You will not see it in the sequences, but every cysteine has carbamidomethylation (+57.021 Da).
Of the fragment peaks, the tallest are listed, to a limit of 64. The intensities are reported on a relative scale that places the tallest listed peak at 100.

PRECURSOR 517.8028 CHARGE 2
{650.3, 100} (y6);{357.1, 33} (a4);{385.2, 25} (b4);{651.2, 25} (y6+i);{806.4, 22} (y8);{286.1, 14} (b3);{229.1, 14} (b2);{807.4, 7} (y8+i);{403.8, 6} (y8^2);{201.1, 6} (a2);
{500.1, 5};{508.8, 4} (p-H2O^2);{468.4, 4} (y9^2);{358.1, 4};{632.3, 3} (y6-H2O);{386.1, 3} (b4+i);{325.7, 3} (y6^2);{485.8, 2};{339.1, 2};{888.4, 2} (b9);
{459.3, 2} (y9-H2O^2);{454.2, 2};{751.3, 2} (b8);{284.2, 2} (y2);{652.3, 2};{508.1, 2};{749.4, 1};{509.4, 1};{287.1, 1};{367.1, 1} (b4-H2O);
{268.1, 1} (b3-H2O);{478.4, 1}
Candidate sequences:
#1 VEGVPVAVHK	0.99
PTMs: none | Formula: C47H79N13O13 | Cleavages seen: 6 of 9 | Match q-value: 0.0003 | Order not fixed by the main ion series: P5-V8

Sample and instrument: Sample conditions: run type: standard; material: synthetic tryptic peptide pool. Acquired on Orbitrap Fusion ETD with CID. The fragment scans are low resolution (about ±0.5 m/z). These are synthetic peptides, not a digest.